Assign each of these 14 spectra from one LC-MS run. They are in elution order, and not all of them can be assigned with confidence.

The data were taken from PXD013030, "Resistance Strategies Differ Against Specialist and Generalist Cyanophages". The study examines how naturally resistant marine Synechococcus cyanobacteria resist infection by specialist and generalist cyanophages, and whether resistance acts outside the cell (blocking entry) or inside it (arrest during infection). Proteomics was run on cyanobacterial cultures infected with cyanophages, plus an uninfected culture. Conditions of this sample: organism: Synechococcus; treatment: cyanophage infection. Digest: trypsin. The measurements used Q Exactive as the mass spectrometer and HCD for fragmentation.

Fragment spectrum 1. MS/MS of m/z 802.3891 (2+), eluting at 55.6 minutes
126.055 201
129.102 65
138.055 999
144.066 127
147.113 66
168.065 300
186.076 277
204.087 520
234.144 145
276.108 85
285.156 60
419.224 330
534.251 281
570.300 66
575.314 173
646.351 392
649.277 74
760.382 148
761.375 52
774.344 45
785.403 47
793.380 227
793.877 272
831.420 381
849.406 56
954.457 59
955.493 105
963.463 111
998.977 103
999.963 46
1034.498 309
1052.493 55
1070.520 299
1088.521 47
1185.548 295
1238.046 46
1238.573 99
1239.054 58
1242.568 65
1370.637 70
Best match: not identified

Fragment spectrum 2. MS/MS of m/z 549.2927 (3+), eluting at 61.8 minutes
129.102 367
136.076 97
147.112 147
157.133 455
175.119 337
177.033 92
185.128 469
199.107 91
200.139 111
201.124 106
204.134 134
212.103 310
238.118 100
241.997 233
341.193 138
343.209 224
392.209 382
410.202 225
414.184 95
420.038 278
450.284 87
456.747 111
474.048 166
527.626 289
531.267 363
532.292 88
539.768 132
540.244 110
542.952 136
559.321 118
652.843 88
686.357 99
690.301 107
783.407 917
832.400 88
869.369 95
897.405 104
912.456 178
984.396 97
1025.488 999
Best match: RPPVVTVM(ox)GHVDHGK at M+1
Confidence in the match: 0.60
Also possible: none of these (0.40)
Explained peaks: 129.102: y1-H2O+; 147.112: y1+; 204.134: y2+; 341.193: y3+; 450.284: b4+; 527.626: precursor-CH4SO+++; 542.952: precursor-H2O+++; 652.843: b12++; 832.400: y8-CH4SO+

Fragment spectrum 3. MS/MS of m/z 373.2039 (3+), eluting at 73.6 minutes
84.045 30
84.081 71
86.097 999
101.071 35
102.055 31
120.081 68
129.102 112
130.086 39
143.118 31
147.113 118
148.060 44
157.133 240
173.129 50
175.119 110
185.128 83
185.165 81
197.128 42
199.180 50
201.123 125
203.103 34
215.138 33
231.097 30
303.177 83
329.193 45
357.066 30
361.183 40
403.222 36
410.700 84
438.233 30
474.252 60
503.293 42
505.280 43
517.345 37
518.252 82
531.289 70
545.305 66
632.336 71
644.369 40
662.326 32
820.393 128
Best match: IAIGTSHGAYK
Confidence in the match: 0.98
Explained peaks: 84.081: Imm-K-NH3; 86.097: Imm-L/I; 129.102: y1-H2O+; 130.086: y1-NH3+; 147.113: y1+; 157.133: a2+; 185.128: b2+; 410.700: y8++; 438.233: y4+; 662.326: y6+; 820.393: y8+

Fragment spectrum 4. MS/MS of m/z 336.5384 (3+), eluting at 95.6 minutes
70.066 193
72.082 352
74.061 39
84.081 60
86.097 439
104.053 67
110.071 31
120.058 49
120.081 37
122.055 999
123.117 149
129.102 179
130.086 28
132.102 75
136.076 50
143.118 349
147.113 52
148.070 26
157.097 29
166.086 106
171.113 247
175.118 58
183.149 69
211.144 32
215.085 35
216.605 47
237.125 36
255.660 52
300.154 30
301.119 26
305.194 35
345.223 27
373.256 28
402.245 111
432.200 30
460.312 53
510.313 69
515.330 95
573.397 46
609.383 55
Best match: VDAIVHVVR
Confidence in the match: 0.55
Also possible: none of these (0.45)
Explained peaks: 72.082: Imm-V; 86.097: Imm-L/I; 110.071: Imm-H; 175.118: y1+; 255.660: y4++; 300.154: internal DAI; 305.194: y5++; 373.256: y3+; 510.313: y4+; 609.383: y5+

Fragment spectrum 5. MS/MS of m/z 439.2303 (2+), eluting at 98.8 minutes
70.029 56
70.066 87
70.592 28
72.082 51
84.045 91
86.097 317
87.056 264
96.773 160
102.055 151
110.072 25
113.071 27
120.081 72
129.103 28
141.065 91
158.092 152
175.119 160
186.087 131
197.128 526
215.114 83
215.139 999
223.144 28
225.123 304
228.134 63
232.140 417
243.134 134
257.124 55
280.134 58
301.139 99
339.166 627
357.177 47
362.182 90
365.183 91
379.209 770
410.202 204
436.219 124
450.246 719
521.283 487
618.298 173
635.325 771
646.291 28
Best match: ELNAAFGR
Confidence in the match: 0.99
Explained peaks: 84.045: Imm-E-H2O; 86.097: Imm-L/I; 87.056: Imm-N; 102.055: a1+; 120.081: Imm-F; 158.092: y1-NH3+; 175.119: y1+; 186.087: internal NA; 215.114: y2-NH3+; 215.139: a2+; 225.123: b2-H2O+; 228.134: internal LN; 232.140: y2+; 243.134: b2+; 257.124: internal NAA; 339.166: b3-H2O+; 357.177: b3+; 362.182: y3-NH3+; 379.209: y3+; 410.202: b4-H2O+; 450.246: y4+; 521.283: y5+; 618.298: y6-NH3+; 635.325: y6+

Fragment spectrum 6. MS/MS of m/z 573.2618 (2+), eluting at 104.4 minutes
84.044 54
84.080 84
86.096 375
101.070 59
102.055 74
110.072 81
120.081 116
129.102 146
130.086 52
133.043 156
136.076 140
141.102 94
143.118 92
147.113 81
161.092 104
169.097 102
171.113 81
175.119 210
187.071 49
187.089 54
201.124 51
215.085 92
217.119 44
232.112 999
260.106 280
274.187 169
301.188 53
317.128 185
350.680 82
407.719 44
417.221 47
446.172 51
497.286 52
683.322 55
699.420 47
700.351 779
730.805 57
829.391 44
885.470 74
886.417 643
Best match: C(cam)VGEPWNQR
Confidence in the match: 0.99
Explained peaks: 84.044: Imm-E-H2O; 101.070: Imm-Q; 102.055: Imm-E; 133.043: a1+; 175.119: y1+; 187.071: internal GE; 232.112: a2+; 260.106: b2+; 317.128: b3+; 350.680: y5++; 417.221: y3+; 446.172: b4+; 683.322: y5-NH3+; 700.351: y5+; 829.391: y6+; 886.417: y7+

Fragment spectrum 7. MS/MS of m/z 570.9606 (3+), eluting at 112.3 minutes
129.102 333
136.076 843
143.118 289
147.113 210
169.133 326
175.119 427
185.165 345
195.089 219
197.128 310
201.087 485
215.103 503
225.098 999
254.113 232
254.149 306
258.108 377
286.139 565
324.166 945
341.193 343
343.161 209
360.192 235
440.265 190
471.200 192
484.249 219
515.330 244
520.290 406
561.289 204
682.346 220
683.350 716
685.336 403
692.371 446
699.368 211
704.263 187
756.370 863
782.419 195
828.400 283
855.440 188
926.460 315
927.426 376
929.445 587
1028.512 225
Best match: AH(ox)VPVYVTEQMVGHK
Confidence in the match: 0.75
Also possible: none of these (0.25)
Explained peaks: 129.102: y1-H2O+; 136.076: Imm-Y; 147.113: y1+; 169.133: internal VP-CO; 195.089: internal GH; 197.128: internal VP; 225.098: b2+; 258.108: internal EQ; 324.166: b3+; 341.193: y3+; 360.192: internal PVY; 440.265: y4+; 520.290: b5+; 683.350: b6+; 699.368: y6+; 782.419: b7+; 828.400: y7+; 929.445: y8+; 1028.512: y9+

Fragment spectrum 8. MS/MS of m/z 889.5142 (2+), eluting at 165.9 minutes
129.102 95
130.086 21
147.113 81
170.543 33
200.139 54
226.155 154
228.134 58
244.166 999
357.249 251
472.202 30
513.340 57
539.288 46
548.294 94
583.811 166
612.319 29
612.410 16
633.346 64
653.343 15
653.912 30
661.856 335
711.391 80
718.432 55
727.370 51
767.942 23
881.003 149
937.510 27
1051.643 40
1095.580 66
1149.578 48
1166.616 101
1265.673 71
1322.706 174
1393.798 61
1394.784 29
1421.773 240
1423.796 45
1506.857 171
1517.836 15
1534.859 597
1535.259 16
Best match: no peptide assigned

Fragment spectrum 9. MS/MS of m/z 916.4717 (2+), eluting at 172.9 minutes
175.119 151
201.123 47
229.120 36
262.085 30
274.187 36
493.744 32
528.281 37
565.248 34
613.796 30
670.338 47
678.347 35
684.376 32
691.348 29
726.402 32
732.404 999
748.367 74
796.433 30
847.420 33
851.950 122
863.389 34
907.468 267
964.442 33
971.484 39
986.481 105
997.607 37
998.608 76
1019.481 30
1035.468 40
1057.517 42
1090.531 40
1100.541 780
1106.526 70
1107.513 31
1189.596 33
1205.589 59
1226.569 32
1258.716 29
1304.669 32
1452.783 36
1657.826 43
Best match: ERLQ(deam)VVQMDPAFLER
Confidence in the match: 0.95
Explained peaks: 175.119: y1+; 201.123: internal Q(deam)V-CO; 229.120: internal Q(deam)V; 528.281: b4+; 732.404: y6+; 847.420: y7+; 851.950: y14++; 907.468: precursor-H2O++; 1100.541: b9+; 1106.526: y9+; 1205.589: y10+; 1304.669: y11+; 1657.826: b14+

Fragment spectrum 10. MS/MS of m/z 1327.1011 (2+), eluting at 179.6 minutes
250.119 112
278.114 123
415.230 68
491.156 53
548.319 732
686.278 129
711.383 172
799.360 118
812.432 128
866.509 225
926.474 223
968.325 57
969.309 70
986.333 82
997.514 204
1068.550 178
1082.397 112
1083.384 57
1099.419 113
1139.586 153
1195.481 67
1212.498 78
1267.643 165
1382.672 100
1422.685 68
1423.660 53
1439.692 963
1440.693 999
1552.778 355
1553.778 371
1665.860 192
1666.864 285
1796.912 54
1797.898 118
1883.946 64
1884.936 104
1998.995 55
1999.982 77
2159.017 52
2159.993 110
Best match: NYSQC(cam)DSMLIGDQAAANTYPYIR at M+2
Confidence in the match: 0.99
Explained peaks: 250.119: a2+; 278.114: b2+; 491.156: internal SQC(cam)D; 548.319: y4+; 711.383: y5+; 812.432: y6+; 926.474: y7+; 968.325: b8-H2O+; 969.309: b8-NH3+; 986.333: b8+; 997.514: y8+; 1068.550: y9+; 1082.397: b9-NH3+; 1099.419: b9+; 1139.586: y10+; 1195.481: b10-NH3+; 1212.498: b10+; 1267.643: y11+; 1382.672: y12+; 1439.692: y13+; 1440.693: y13+ M+1; 1552.778: y14+; 1553.778: y14+ M+1; 1665.860: y15+; 1666.864: y15+ M+1; 1796.912: y16+; 1883.946: y17+; 1884.936: y17+ M+1

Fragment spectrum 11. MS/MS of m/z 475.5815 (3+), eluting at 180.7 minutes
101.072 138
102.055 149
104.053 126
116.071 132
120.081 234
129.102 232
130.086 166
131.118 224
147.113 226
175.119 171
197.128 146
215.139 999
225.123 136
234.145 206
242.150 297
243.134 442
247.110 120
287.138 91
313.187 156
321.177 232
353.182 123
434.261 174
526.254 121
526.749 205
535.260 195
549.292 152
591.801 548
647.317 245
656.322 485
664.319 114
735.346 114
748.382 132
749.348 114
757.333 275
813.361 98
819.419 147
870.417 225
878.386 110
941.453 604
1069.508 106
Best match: LEIQALADDVTSK with a sodium ion in place of a proton (+21.982 Da); the site is not settled
Confidence in the match: 0.90
Explained peaks: 101.072: Imm-Q; 102.055: Imm-E; 129.102: y1-H2O+; 130.086: y1-NH3+; 147.113: y1+; 215.139: a2+; 225.123: b2-H2O+; 234.145: y2+; 242.150: internal IQ; 243.134: b2+; 313.187: internal IQA; 434.261: y4+; 526.254: y10-H2O++; 526.749: y10-NH3++; 535.260: y10++; 549.292: y5+; 591.801: y11++; 647.317: y12-H2O++; 656.322: y12++; 757.333: y7+; 870.417: y8+; 941.453: y9+; 1069.508: y10+

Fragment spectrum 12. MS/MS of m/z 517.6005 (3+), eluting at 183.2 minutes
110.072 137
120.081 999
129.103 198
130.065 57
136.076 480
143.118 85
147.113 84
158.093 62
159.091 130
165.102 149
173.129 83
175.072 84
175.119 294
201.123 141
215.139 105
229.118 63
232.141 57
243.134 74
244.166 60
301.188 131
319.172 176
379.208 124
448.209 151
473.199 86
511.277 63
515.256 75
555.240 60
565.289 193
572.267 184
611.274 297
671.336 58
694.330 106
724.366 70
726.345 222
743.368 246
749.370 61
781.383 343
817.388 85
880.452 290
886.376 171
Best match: no peptide assigned

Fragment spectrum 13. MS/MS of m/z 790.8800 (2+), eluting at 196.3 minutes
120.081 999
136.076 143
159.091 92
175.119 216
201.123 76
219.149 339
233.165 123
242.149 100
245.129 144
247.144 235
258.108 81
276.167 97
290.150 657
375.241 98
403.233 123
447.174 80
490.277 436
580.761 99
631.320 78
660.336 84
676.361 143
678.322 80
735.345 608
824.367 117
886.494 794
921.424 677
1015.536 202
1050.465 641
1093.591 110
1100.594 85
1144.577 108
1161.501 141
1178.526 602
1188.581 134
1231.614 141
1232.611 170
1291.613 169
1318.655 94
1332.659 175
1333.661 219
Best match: no peptide assigned

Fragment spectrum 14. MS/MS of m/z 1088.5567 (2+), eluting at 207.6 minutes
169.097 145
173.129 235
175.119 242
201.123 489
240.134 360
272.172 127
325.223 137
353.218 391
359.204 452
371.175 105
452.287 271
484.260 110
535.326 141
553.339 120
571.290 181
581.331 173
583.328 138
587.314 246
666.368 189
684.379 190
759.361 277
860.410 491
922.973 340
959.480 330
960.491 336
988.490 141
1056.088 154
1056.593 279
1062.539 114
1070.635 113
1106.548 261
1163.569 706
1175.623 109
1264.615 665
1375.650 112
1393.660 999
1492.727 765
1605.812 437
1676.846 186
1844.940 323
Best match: no peptide assigned